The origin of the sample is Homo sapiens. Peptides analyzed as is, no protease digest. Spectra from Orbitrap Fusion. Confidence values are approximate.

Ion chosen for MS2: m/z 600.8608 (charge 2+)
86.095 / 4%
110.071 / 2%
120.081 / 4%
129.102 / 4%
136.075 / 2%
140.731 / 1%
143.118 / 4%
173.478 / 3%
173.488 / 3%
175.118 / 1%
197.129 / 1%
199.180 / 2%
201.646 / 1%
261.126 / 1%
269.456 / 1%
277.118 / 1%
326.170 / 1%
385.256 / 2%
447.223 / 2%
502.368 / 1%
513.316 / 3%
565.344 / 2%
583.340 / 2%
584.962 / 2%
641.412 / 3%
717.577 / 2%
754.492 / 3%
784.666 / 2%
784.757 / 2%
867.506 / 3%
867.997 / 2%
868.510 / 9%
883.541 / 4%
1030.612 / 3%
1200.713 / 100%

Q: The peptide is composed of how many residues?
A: Peptide length = 10 residues.

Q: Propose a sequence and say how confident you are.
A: GLFELKQPLR [firm]

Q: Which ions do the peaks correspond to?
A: 175.118 -> y1+ | 385.256 -> y3+ | 513.316 -> y4+ | 641.412 -> y5+ | 754.492 -> y6+ | 883.541 -> y7+ | 1030.612 -> y8+ | 447.223 -> b4+ | 143.118 -> a2+ | 1200.713 -> prec+ | 86.095 -> imm(L/I) | 120.081 -> imm(F)

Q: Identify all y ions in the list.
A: y1, y3, y4, y5, y6, y7 and y8.

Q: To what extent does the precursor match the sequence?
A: The m/z should be 600.8586 in theory, so the error is +3.7 ppm.

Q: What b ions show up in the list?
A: b4.